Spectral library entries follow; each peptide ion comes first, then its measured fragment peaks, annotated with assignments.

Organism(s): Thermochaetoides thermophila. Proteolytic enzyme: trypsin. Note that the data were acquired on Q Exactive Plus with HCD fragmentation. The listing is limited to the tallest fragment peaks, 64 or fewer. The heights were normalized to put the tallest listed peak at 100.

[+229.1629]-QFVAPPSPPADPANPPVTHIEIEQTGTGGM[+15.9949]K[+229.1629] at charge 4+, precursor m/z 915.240
675.404 / 100% [b4]
604.367 / 36% [b3]
381.177 / 30% [int. PPAD]
956.545 / 22% [b7]
505.298 / 17% [b2]
230.170 / 13% [intact tag]
376.276 / 13% [y1]
988.539 / 12% [y17-CH4SO²⁺]
663.313 / 11%
1020.539 / 11% [y17²⁺]
718.864 / 10%
358.229 / 9% [b1]
264.134 / 9% [int. PPS-H2O]
795.425 / 9% [y6]
662.317 / 9%
674.404 / 9% [y5-CH4SO]
731.427 / 9% [y6-CH4SO]
136.076 / 8%
110.071 / 8% [imm. H]
282.145 / 7% [int. PPS]
938.534 / 7% [b7-H2O]
284.124 / 7% [int. PAD]
169.097 / 7% [int. AP]
637.356 / 7% [y4]
597.800 / 7%
283.140 / 6% [int. PAN]
896.474 / 6% [y7]
573.358 / 6% [y4-CH4SO]
576.371 / 5% [a3]
832.475 / 5% [y7-CH4SO]
1089.575 / 5% [y9-CH4SO]
928.554 / 5% [a7]
266.150 / 5% [int. APP]
1129.607 / 5% [y20-CH4SO²⁺]
248.181 / 4%
444.246 / 4%
774.416 / 4%
185.092 / 4% [int. PS]
195.113 / 4% [int. PP]
1153.580 / 4% [y9]
226.119 / 4%
647.410 / 4% [a4]
772.461 / 4% [b5]
1161.609 / 3% [y20²⁺]
516.335 / 3% [y3-CH4SO]
141.102 / 3% [int. AP-CO]
580.335 / 3% [y3]
617.382 / 3%
875.424 / 3%
167.082 / 3% [int. PS-H2O]
175.119 / 3%
738.408 / 3% [y5]
740.410 / 3%
839.927 / 3%
504.297 / 3%
588.794 / 3%
473.329 / 3%
960.539 / 3% [y8-CH4SO]
645.374 / 3% [int. PPVTHI]
1057.540 / 3%
1012.030 / 3% [y17-NH3²⁺]
120.081 / 3% [imm. F]
1016.549 / 3%
532.289 / 3% [int. PPVTH]
Estimated confidence: highly likely